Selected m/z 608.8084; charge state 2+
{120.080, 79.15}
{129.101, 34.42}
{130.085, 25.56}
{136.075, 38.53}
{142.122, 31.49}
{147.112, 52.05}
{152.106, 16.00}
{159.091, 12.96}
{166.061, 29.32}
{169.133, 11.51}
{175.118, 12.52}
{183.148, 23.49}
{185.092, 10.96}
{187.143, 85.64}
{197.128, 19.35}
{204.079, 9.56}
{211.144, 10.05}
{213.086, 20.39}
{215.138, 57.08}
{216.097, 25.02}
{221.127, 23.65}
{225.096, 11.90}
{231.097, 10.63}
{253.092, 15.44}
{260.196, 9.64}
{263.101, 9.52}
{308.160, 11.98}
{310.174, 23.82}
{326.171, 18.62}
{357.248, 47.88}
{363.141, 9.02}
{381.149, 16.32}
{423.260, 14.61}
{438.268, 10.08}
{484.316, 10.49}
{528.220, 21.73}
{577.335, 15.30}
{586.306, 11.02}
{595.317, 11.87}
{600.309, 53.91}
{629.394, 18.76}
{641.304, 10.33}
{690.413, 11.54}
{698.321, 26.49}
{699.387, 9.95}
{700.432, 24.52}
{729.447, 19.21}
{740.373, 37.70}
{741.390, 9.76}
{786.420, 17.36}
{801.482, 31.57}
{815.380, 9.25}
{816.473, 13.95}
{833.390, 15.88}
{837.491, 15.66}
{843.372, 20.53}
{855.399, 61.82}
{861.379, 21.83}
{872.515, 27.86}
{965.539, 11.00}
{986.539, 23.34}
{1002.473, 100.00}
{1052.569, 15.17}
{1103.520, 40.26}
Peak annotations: {"147.112": "y1 +K", "310.174": "y2 +Y", "423.260": "y3 +I", "740.373": "y6 +STE", "855.399": "y7 +D", "1002.473": "y8 +F", "1103.520": "y9 +T", "215.138": "b2 +LT", "129.101": "y1-H2O", "130.085": "y1-NH3", "197.128": "b2-H2O", "187.143": "a2", "213.086": "TE-H2O internal", "231.097": "TE internal", "263.101": "FD internal", "120.080": "imm(F)", "136.075": "imm(Y)"}
Top hit: LTFDSTEIYK
Estimated confidence: confident
Modifications: none
Molecular formula: C56H85N11O19
Error: -0.1 ppm
Intensity explained: 46%
Cleavages seen: 7 of 9
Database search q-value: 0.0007
Residues the ladder does not order: S5-E7

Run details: Origin (species): Caenorhabditis elegans. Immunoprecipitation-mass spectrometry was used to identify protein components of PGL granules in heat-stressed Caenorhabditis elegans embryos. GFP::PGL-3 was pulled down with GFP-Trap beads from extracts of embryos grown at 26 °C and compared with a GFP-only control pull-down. The sample: material: embryos; treatment: heat stress (26 °C); extract: GFP-Trap immunoprecipitation. For digestion, trypsin was used. MS instrument: Orbitrap Exploris 480 | fragmentation: HCD.